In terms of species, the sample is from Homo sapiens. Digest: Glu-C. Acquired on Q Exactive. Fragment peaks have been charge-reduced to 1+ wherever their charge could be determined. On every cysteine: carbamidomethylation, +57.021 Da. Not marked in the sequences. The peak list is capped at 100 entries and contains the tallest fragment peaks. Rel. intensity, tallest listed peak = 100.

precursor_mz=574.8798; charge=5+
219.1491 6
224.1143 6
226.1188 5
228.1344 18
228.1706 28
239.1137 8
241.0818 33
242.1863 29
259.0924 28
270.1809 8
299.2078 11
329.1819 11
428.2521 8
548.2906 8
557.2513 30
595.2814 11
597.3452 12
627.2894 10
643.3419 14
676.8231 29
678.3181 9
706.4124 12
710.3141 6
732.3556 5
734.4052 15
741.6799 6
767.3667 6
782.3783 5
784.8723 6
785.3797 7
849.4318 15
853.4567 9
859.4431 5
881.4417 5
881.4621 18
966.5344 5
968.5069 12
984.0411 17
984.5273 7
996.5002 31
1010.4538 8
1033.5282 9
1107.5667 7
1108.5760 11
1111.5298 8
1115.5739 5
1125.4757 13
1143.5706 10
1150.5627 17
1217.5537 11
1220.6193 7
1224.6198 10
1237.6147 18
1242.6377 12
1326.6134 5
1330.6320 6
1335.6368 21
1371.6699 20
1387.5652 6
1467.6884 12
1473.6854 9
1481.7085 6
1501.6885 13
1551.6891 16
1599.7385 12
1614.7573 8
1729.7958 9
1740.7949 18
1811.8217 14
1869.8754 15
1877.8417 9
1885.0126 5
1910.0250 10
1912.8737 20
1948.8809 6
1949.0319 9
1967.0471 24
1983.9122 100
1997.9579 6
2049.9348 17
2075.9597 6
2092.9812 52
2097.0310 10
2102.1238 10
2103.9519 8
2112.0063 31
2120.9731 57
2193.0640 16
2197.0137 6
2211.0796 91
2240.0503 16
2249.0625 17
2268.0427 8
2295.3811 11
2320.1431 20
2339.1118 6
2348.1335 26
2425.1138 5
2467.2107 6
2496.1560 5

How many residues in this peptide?
26 amino acid residues.

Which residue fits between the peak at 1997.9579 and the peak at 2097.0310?
They sit 99.0731 apart, and that matches valine (V) (residue mass 99.0684).

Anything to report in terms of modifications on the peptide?
No, none.

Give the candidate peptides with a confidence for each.
- VKATAGDTHLGGEDFDNRLVNHFVEE	very high, 99%

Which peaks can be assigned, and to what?
2211.0796 → b21
676.8231 → b14++
228.1706 → b2
259.0924 → y2-H2O
2348.1335 → b22
2320.1431 → a22
1371.6699 → y11
228.1344 → int(LGG)
1237.6147 → b13
2193.0640 → b21-H2O
643.3419 → b7
299.2078 → b3
1108.5760 → b12
2097.0310 → b20
853.4567 → a9
1614.7573 → b16
1481.7085 → b15-H2O
1997.9579 → b19
881.4417 → b9

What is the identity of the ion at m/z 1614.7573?
m/z 1614.7573 is assigned as b16, that is, the first 16 residues (VKATAGDTHLGGEDFD), charge 1+.

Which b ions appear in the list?
b2, b3, b7, b9, b12, b13, b14, b16, b19, b20, b21 and b22.